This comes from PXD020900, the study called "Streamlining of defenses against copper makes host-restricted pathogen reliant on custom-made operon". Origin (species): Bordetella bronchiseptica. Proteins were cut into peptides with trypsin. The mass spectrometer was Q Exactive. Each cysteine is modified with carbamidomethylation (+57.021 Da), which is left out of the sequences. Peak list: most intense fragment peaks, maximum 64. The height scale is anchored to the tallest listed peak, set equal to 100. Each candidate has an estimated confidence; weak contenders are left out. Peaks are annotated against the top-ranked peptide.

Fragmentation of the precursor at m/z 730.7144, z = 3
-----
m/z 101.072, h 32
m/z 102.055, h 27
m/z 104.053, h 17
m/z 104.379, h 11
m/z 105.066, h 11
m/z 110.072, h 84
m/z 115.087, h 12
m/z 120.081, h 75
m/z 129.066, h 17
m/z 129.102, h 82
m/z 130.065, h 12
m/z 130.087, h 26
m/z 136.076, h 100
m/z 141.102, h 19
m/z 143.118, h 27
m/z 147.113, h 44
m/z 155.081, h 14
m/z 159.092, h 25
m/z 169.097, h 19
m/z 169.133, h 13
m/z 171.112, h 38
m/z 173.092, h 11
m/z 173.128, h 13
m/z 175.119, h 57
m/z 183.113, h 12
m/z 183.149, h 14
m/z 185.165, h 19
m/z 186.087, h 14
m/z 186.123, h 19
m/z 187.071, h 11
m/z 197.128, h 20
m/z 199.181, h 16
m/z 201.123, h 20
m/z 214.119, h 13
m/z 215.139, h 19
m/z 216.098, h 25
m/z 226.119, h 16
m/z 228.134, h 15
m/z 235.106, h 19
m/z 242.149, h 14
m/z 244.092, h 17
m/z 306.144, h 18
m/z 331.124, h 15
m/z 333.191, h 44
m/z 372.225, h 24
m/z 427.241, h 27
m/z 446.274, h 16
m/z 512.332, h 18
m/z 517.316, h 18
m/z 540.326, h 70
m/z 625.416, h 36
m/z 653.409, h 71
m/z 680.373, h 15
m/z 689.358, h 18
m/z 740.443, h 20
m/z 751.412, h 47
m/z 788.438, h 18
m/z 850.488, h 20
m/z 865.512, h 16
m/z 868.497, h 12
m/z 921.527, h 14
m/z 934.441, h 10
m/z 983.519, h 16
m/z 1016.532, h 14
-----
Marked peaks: 147.113 y1, 333.191 y2, 446.274 y3, 517.316 y4, 680.373 y5, 751.412 y6, 850.488 y7, 921.527 y8, 427.241 b4, 540.326 b5, 653.409 b6, 740.443 b7, 868.497 b8, 983.519 b9, 129.102 y1-H2O, 130.087 y1-NH3, 512.332 a5, 625.416 a6, 242.149 AVA internal, 244.092 GDA internal, 306.144 AYA internal, 331.124 SQD internal, 101.072 imm Q, 136.076 imm Y, 159.092 imm W
Sequence: RNGVLISQDNGDAVAYALWK (prob. 0.99)
Elemental formula: C97H152N28O30; Mass error: -0.7 ppm; Share of listed intensity explained: 50%; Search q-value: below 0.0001; Species: Bordetella bronchiseptica; Observed mass: 2189.121 Da